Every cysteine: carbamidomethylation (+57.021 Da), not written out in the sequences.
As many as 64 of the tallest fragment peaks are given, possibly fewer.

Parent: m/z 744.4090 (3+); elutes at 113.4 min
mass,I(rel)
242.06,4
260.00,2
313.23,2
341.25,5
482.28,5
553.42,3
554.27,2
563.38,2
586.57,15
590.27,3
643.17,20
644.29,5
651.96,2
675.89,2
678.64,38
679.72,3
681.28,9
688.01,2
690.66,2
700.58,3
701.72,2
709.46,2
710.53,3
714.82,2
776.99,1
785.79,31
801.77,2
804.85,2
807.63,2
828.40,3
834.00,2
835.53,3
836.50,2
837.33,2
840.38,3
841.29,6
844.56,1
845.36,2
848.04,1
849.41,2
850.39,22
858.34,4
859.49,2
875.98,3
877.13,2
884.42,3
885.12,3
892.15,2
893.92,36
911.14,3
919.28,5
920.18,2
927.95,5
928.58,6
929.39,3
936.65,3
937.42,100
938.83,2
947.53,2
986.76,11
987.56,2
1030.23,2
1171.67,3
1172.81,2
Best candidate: DGSVSSETLALPFVFKAPIRP (0.50); else DGSVSSETIALPFVFKAPIRP (0.50)
Leucine and isoleucine cannot be told apart here.
Peak identities for the first candidate: y4 482.28; y5 553.42; y6 681.28; y7 828.40; y10 1171.67; y10^2+ 586.57; y11^2+ 643.17; y12^2+ 678.64; y14^2+ 785.79; y15^2+ 850.39; y16^2+ 893.92; y17^2+ 937.42; y18^2+ 986.76; b3 260.00; b10 947.53; b9-H2O 858.34; b9-H2O iso1 859.49; y10 iso1 1172.81

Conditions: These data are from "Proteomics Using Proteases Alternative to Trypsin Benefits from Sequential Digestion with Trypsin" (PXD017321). Source species: Schizosaccharomyces pombe OY26. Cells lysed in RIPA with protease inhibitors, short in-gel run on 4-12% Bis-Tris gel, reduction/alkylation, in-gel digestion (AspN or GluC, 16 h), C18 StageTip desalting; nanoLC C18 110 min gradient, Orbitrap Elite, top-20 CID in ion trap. Experimental condition: strain: oy26; material: whole cell lysate; extract: in-gel digest with AspN. The proteins had been digested by Asp-N. The mass spectrometer used was LTQ Orbitrap Elite, with CID as the fragmentation method. Fragment m/z values are accurate only to about 0.5.